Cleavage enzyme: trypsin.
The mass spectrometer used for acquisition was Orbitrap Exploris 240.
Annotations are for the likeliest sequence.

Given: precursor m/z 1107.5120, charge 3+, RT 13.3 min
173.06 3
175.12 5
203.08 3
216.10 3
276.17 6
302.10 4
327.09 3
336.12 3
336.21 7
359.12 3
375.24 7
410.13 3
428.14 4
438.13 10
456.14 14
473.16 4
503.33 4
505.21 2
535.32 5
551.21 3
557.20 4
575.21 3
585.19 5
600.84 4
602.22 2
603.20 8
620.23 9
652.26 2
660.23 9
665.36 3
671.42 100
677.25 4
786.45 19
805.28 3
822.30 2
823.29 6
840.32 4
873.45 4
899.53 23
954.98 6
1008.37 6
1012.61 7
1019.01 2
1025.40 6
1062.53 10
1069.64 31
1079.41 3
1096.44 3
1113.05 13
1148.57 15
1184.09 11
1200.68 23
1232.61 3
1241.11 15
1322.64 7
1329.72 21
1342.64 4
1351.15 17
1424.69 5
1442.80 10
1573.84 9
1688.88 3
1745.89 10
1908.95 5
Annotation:
y1 175.12
y2 276.17
y3 375.24
y4 503.33
y6 671.42
y6(2+) 336.21
y7 786.45
y8 899.53
y9 1012.61
y10 1069.64
y10(2+) 535.32
y11 1200.68
y11(2+) 600.84
y12 1329.72
y12(2+) 665.36
y13 1442.80
y14 1573.84
y15 1688.88
y16 1745.89
y16(2+) 873.45
y17 1908.95
y17(2+) 954.98
y18(2+) 1019.01
y19(2+) 1062.53
y20(2+) 1113.05
y21(2+) 1148.57
y22(2+) 1184.09
y23(2+) 1241.11
y24(2+) 1322.64
y25(2+) 1351.15
y26(2+) 1424.69
b2 173.06
b3 302.10
b4 359.12
b5 473.16
b6 620.23
b7 677.25
b8 840.32
b10 1025.40
b11 1096.44
y23-NH3(2+) 1232.61
y25-NH3(2+) 1342.64
b5-NH3 456.14
b6-H2O 602.22
b6-NH3 603.20
b7-NH3 660.23
b8-H2O 822.30
b8-NH3 823.29
b10-NH3 1008.37
b11-NH3 1079.41
internal SQ 216.10
internal YGD 336.12
Likeliest peptide: N(+0.98)GEGNFGYNAATSQYGDMLEMGILDPAKVTR
Reliability: 98%
Close rivals: none in contention
Mods: deamidation on N1
Calculated monoisotopic mass: 3319.5125 Da
Precursor error: +0.5 ppm
Residues the ladder does not order: N1-G2, P26-A27